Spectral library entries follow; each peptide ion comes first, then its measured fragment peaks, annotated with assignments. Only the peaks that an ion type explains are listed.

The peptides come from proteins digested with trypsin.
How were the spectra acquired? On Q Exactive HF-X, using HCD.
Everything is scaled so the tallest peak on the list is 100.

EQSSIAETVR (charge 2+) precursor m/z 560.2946
102.057	10	a1
147.079	14	internal SS-CO
157.063	3	internal SS-H2O
173.132	3	internal SI-CO
175.074	2	internal SS
175.122	14	y1
201.127	2	internal SI
230.116	2	a2
240.101	53	b2-H2O
241.082	7	b2-NH3
258.112	13	b2
270.148	4	internal SSI-H2O
274.191	4	y2
288.160	2	internal SSI
327.135	15	b3-H2O
345.145	2	b3
358.214	2	y3-NH3
375.241	18	y3
414.168	6	b4-H2O
422.739	1	y8-H2O(2+)
486.767	5	y9-H2O(2+)
504.285	26	y4
527.257	2	b5-H2O
557.317	4	y5-H2O
558.295	2	y5-NH3
575.323	100	y5
688.410	30	y6
757.429	2	y7-H2O
775.442	29	y7
844.464	4	y8-H2O
862.475	74	y8
973.509	3	y9-NH3
Certainty: 99%

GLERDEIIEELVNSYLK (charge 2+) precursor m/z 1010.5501
129.104	43	y1-H2O
130.088	33	y1-NH3
136.078	53	imm(Y)
147.115	77	y1
202.085	13	internal NS
242.190	14	y2-H2O
260.201	100	y2
365.151	15	internal NSY
372.182	9	internal IEE
423.266	49	y3
456.263	15	b4
474.271	12	y8-H2O(2+)
510.301	50	y4
528.280	10	b9(2+)
571.291	29	b5
592.803	69	b10(2+)
607.317	13	y5-NH3
624.344	82	y5
649.345	57	b11(2+)
698.880	32	b12(2+)
700.337	29	b6
723.414	35	y6
755.901	9	b13(2+)
790.413	32	b14-H2O(2+)
799.418	49	b14(2+)
813.423	33	b7
836.498	33	y7
860.970	27	y14(2+)
926.506	51	b8
965.545	27	y8
1001.540	44	p-H2O(2+)
1002.038	76	p-NH3(2+)
1055.552	41	b9
1094.587	24	y9
1184.597	72	b10
1207.675	20	y10
1297.686	61	b11
1320.756	15	y11
1368.759	15	a12
1396.752	78	b12
1449.810	11	y12
1510.805	25	b13
1579.808	11	b14-H2O
1597.837	20	b14
1760.900	33	b15
1873.992	20	b16
Certainty: 99%

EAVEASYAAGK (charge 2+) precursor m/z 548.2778
102.057	24	a1
129.104	8	y1-H2O
130.088	3	y1-NH3
136.078	7	imm(Y)
143.120	7	internal AV-CO
147.115	7	y1
171.115	4	internal AV
173.095	48	a2
183.079	31	b2-H2O
186.126	5	y2-H2O
201.090	76	b2
201.125	22	internal VE-CO
204.137	35	y2
229.122	40	internal VE
251.107	4	internal SY
270.112	3	internal EAS-H2O
275.176	40	y3
282.149	37	b3-H2O
288.124	2	internal EAS
298.659	3	y6(2+)
300.160	18	b3
322.143	8	internal ASY
346.213	37	y4
393.182	8	internal ASYA
411.194	15	b4-H2O
439.230	3	y9-H2O(2+)
448.235	2	y9(2+)
482.230	4	b5-H2O
509.281	21	y5
569.265	2	b6-H2O
596.313	57	y6
649.341	4	y7-H2O
667.351	100	y7
778.385	24	y8-H2O
796.395	93	y8
895.462	32	y9
966.496	3	y10
Certainty: 99%